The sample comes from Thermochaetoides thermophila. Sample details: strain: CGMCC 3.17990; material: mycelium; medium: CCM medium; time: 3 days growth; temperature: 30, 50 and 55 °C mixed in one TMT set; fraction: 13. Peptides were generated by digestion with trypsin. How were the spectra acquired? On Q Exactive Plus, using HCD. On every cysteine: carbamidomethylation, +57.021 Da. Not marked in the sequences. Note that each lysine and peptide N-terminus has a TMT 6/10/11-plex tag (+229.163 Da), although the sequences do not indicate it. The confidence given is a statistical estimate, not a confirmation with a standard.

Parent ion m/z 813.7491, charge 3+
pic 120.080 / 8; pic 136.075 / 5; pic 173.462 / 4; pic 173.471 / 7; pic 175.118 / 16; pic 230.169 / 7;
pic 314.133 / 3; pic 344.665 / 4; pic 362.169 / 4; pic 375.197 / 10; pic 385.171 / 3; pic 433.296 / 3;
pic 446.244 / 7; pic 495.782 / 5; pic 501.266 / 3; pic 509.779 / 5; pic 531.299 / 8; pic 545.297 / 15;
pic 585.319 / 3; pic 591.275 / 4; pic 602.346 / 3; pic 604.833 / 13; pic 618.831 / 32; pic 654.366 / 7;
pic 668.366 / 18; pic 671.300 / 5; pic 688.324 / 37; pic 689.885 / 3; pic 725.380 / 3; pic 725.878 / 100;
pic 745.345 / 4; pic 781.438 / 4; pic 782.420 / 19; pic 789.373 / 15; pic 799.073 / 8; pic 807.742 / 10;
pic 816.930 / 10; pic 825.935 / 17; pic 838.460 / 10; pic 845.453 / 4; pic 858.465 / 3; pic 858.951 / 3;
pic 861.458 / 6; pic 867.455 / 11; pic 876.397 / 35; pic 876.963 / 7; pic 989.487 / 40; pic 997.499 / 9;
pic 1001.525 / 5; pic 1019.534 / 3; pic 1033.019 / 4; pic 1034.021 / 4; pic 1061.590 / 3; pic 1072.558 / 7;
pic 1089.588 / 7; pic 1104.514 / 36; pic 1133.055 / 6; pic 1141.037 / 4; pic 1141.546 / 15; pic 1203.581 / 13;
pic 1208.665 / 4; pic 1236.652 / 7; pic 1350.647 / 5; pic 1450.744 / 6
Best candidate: TDRPVGYAFVDLSTPSEAER [0.99]
Modified residues: only the fixed ones; Formula: C104[13C]4H168N27[15N]O36; Theoretical neutral mass: 2438.2281 Da; Precursor error: -1.1 ppm; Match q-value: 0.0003; Organism: Chaetomium thermophilum; Measured neutral mass: 2438.225 Da
Annotated peaks:
120.08: Imm-F
136.08: Imm-Y
175.12: y1
230.17: whole tag
314.13: internal PSE
344.67: y6²⁺
362.17: internal FVD
375.20: y3
385.17: internal PSEA
446.24: b2
501.27: b7-NH3²⁺
509.78: b7²⁺
545.30: b8²⁺
585.32: b3-NH3
591.28: y5
602.35: b3
618.83: b9²⁺
668.37: b10²⁺
671.30: y6-NH3
688.32: y6
725.88: b11²⁺
781.44: b5-NH3
782.42: b12²⁺
789.37: y7
807.74: prec-H2O³⁺
816.93: b13-H2O²⁺
825.94: b13²⁺
838.46: b6-NH3
867.46: b14-H2O²⁺
876.40: y8
989.49: y9
997.50: y18²⁺
1001.53: b7-NH3
1033.02: b17²⁺
1061.59: a8
1072.56: b8-NH3
1089.59: b8
1104.51: y10
1133.06: b19²⁺
1203.58: y11
1208.67: a9
1236.65: b9
1350.65: y12
1450.74: b11